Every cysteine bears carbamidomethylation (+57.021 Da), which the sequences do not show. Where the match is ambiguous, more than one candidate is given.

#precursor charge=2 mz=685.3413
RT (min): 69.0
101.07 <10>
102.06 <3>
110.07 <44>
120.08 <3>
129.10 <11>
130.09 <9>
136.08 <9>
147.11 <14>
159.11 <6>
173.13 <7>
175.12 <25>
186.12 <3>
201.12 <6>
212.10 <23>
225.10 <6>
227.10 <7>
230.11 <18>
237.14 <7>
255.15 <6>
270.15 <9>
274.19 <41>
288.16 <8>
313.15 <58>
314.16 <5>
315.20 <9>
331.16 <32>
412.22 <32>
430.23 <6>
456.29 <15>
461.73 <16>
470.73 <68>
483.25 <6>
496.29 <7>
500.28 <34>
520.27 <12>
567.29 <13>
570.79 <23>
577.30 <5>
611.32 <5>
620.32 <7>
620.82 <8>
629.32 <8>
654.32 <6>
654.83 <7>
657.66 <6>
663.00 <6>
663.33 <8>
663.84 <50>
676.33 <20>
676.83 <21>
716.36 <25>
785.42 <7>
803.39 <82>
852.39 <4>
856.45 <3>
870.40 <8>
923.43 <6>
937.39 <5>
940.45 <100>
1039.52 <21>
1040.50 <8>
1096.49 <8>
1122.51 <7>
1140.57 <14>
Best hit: (+43.01)-SVTVHSSEPEVR
Assignment confidence: secure
Molecular formula: C56H92N18O22
Intensity explained: 77%
Bond coverage: 10 of 11
Source protein: Junctional adhesion molecule A (F11R, Q9Y624)
Residues: 28-39
Organism: Homo sapiens
Order taken from the database: P9-E10
Explained peaks:
101.07 <10> = unknown
102.06 <3> = immonium E
110.07 <44> = immonium H
120.08 <3> = unknown
129.10 <11> = unknown
130.09 <9> = unknown
136.08 <9> = unknown
147.11 <14> = unknown
159.11 <6> = unknown
173.13 <7> = internal VT-CO
175.12 <25> = y1
186.12 <3> = unknown
201.12 <6> = internal VT
212.10 <23> = b2-H2O
225.10 <6> = internal HS
227.10 <7> = internal EP
230.11 <18> = b2
237.14 <7> = internal VH
255.15 <6> = unknown
270.15 <9> = unknown
274.19 <41> = y2
288.16 <8> = unknown
313.15 <58> = b3-H2O
314.16 <5> = unknown
315.20 <9> = unknown
331.16 <32> = b3
412.22 <32> = b4-H2O
430.23 <6> = b4
456.29 <15> = unknown
461.73 <16> = y8-H2O++
470.73 <68> = y8++
483.25 <6> = y4-NH3
496.29 <7> = unknown
500.28 <34> = y4
520.27 <12> = y9++
567.29 <13> = b5
570.79 <23> = y10++
577.30 <5> = unknown
611.32 <5> = y5-H2O
620.32 <7> = y11++
620.82 <8> = unknown
629.32 <8> = y5
654.32 <6> = b6
654.83 <7> = unknown
657.66 <6> = unknown
663.00 <6> = unknown
663.33 <8> = unknown
663.84 <50> = unknown
676.33 <20> = parent-H2O++
676.83 <21> = parent-NH3++
716.36 <25> = y6
785.42 <7> = unknown
803.39 <82> = y7
852.39 <4> = b8-H2O
856.45 <3> = unknown
870.40 <8> = b8
923.43 <6> = y8-NH3
937.39 <5> = unknown
940.45 <100> = y8
1039.52 <21> = y9
1040.50 <8> = unknown
1096.49 <8> = b10
1122.51 <7> = unknown
1140.57 <14> = y10

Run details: The sample was prepared from Homo sapiens. Conditions of this sample: material: cell line; strain: TYKNU. Fragmentation used: HCD.